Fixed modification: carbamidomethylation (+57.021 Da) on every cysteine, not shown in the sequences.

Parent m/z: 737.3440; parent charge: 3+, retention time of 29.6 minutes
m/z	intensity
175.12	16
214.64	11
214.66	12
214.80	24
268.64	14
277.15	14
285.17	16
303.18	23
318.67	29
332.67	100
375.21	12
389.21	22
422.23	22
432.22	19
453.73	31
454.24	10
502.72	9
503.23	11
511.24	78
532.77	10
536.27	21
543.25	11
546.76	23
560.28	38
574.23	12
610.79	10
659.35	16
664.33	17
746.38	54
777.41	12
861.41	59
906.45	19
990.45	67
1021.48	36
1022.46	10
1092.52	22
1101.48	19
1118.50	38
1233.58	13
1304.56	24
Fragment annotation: y1 at 175.12, y3 at 303.18, y4 at 432.22, y5 at 560.28, y6 at 659.35, y7 at 746.38, y8 at 861.41, y9 at 990.45, y10 at 1118.50, y12 at 1304.56, b2 at 285.17, b3 at 422.23, b4 at 536.27, b4(2+) at 268.64, b5 at 664.33, b5(2+) at 332.67, b6 at 777.41, b6(2+) at 389.21, b7 at 906.45, b7(2+) at 453.73, b8 at 1021.48, b8(2+) at 511.24, b9 at 1092.52, b9(2+) at 546.76, b10(2+) at 610.79, y5-17 at 543.25, y10-17 at 1101.48
Best match: RQHNQLEDAQEDSVQEGAR
Estimated probability: 99%
Not ruled out: none
Molecular formula: C87H140N32O36; Calculated mass: 2209.0108 Da; Error: -0.3 ppm; Share of listed intensity explained: 82%; Observed mass: 2209.010 Da; Residues whose order the peaks leave open: R1-Q2, G17-A18

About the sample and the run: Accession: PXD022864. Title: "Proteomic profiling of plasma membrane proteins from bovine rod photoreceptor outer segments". The study covers Bos taurus and Mus musculus. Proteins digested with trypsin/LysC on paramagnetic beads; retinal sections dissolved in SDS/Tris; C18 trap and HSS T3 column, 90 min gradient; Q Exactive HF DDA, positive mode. Experimental condition: material: retina serial section; section number: 6. The digestion used trypsin. Acquired on Q Exactive HF with HCD.